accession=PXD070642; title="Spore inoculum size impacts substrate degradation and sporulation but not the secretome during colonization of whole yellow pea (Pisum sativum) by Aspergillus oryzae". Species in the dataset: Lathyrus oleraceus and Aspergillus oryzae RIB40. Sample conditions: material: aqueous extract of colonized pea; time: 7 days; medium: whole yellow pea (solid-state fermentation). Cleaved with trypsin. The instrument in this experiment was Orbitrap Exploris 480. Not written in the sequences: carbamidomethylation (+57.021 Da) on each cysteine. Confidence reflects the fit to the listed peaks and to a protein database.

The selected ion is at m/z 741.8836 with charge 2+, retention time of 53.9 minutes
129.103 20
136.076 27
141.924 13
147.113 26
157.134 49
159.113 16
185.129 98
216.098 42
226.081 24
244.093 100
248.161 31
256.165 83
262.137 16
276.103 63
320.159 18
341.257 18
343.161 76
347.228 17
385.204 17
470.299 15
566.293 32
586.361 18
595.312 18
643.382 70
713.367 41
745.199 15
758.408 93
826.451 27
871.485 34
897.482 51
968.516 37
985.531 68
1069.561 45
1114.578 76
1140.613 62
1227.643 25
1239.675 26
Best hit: NEVATAAIFYGQAK
Match probability: 0.99
Modified residues: none; Chemical formula: C67H103N17O21; Calculated mass: 1481.7514 Da; Explained intensity: 57%; Bonds covered: 9 of 13; Protein match: Cyanate hydratase (cyn1, Q2UAX9); Order taken from the database: N1-E2, Y10-A13
Peak annotations: y1-H2O 129.103, immonium Y 136.076, y1 147.113, internal AI-CO 157.134, internal AI 185.129, a2 216.098, b2-H2O 226.081, b2 244.093, internal AAI 256.165, b3 343.161, y5 566.293, y6 713.367, y7 826.451, y8 897.482, y9 968.516, y10 1069.561, y11 1140.613, y12 1239.675